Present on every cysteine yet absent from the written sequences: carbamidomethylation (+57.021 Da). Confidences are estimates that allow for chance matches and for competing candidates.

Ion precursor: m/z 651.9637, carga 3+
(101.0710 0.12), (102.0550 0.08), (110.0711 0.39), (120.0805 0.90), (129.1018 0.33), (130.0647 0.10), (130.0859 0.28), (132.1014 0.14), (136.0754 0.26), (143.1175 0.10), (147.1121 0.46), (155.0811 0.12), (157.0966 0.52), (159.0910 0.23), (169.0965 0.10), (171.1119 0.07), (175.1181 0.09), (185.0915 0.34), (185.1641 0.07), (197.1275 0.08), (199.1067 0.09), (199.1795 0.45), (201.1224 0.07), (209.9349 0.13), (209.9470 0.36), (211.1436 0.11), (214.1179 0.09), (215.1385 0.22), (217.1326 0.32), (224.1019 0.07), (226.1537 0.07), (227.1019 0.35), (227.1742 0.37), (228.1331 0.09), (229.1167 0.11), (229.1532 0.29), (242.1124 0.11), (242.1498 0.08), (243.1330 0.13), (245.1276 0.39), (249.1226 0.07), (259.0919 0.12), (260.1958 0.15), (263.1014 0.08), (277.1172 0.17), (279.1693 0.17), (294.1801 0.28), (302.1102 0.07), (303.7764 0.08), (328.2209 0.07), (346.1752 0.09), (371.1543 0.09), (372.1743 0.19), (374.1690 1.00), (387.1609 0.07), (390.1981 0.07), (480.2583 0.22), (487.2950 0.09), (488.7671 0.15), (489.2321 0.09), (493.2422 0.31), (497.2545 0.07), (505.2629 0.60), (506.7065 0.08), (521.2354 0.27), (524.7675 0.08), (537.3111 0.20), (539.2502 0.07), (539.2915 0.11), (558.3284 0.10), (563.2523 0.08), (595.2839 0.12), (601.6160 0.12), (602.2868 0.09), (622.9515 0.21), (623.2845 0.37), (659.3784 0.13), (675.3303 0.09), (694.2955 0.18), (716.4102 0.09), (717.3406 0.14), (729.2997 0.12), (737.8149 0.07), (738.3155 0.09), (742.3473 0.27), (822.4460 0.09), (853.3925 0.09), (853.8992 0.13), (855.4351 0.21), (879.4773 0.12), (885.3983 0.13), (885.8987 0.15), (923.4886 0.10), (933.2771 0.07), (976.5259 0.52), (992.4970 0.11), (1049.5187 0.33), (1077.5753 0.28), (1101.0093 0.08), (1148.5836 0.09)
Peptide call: SPGTDM(ox)SNVGHLFDWFK
Certainty: 0.99
Runners-up: none close
Modified residues: oxidation on M6
Calculated monoisotopic mass: 1952.8727 Da
Mass error: -1.8 ppm
Explained intensity: 37%
Protein match: Tauropine dehydrogenase-like isoform X2 (LOC116298751, A0A6P8ID20)
Cleavage: one end was not made by the enzyme
Order taken from the database: T4-M6, S7-N8
Matched peaks:
- Imm-H, 110.0711
- Imm-F, 120.0805
- y1-18, 129.1018
- y1-17, 130.0859
- y1, 147.1121
- a2, 157.0966
- Imm-W, 159.0910
- b2, 185.0915
- a3, 214.1179
- b3-18, 224.1019
- b3, 242.1124
- y2, 294.1801
- PGTD internal, 371.1543
- y3, 480.2583
- y4, 595.2839
- y16^3+, 622.9515
- y16^3+ M+1, 623.2845
- y11^2+, 675.3303
- b14-17^2+, 729.2997
- b14^2+, 737.8149
- b14^2+ M+1, 738.3155
- y5, 742.3473
- y15-64^2+, 853.3925
- y15-64^2+ M+1, 853.8992
- y6, 855.4351
- y15^2+, 885.3983
- y15^2+ M+1, 885.8987
- y7, 992.4970
- y8, 1049.5187
- y9, 1148.5836

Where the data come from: Organism(s): Actinia fragacea. Recorded for this sample: extract: SDT buffer protein extract, trypsin digest. The protease here was trypsin. The peptide ions were fragmented by HCD; the mass spectrometer was Q Exactive HF.